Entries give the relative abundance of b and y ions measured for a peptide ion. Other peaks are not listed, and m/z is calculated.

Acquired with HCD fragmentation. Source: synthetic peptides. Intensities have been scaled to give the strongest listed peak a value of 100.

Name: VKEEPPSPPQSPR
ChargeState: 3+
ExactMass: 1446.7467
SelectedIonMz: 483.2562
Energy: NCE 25
| Ion m/z | Abundance | assignment |
| ----- | ----- | ----- |
| 228.171 | 2 | b_2+ |
| 292.158 | 2 | b_5++ |
| 292.661 | 5 | y_5++ |
| 340.684 | 7 | b_6++ |
| 341.188 | 100 | y_6++ |
| 359.204 | 2 | y_3+ |
| 384.200 | 5 | b_7++ |
| 384.704 | 2 | y_7++ |
| 432.727 | 3 | b_8++ |
| 433.230 | 3 | y_8++ |
| 481.756 | 13 | y_9++ |
| 486.256 | 6 | b_4+ |
| 487.262 | 5 | y_4+ |
| 583.309 | 6 | b_5+ |
| 584.315 | 37 | y_5+ |
| 681.368 | 16 | y_6+ |
| 767.393 | 22 | b_7+ |
| 768.400 | 11 | y_7+ |

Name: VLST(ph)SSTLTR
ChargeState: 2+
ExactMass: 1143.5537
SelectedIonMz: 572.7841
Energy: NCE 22
| Ion m/z | Abundance | assignment |
| ----- | ----- | ----- |
| 175.119 | 15 | y_1+ |
| 213.160 | 58 | b_2+ |
| 276.167 | 9 | y_2+ |
| 300.192 | 13 | b_3+ |
| 389.251 | 4 | y_3+ |
| 466.708 | 18 | y_8++ |
| 481.206 | 4 | b_4+ |
| 490.298 | 7 | y_4+ |
| 523.250 | 41 | y_9++ |
| 568.238 | 3 | b_5+ |
| 577.330 | 30 | y_5+ |
| 664.362 | 19 | y_6+ |
| 845.376 | 8 | y_7+ |
| 932.408 | 100 | y_8+ |
| 1045.493 | 6 | y_9+ |

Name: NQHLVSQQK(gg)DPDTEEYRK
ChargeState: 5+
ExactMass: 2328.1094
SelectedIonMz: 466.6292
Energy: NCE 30
| Ion m/z | Abundance | assignment |
| ----- | ----- | ----- |
| 147.113 | 8 | y_1+ |
| 233.642 | 4 | y_3++ |
| 243.109 | 2 | b_2+ |
| 298.164 | 4 | y_4++ |
| 303.214 | 3 | y_2+ |
| 346.501 | 26 | y_8+++ |
| 362.685 | 4 | y_5++ |
| 380.168 | 11 | b_3+ |
| 404.209 | 5 | b_7++ |
| 413.209 | 29 | y_6++ |
| 465.556 | 3 | y_10+++ |
| 466.277 | 45 | y_3+ |
| 470.722 | 14 | y_7++ |
| 493.252 | 12 | b_4+ |
| 502.243 | 6 | b_12+++ |
| 508.243 | 4 | y_11+++ |
| 519.249 | 100 | y_8++ |
| 576.762 | 16 | y_9++ |
| 579.939 | 3 | y_13+++ |
| 592.320 | 9 | b_5+ |
| 595.320 | 27 | y_4+ |
| 697.831 | 9 | y_10++ |
| 724.362 | 18 | y_5+ |
| 752.861 | 4 | b_12++ |
| 761.860 | 4 | y_11++ |
| 807.411 | 3 | b_7+ |
| 825.410 | 20 | y_6+ |
| 940.437 | 11 | y_7+ |
| 1037.490 | 10 | y_8+ |
| 1152.517 | 2 | y_9+ |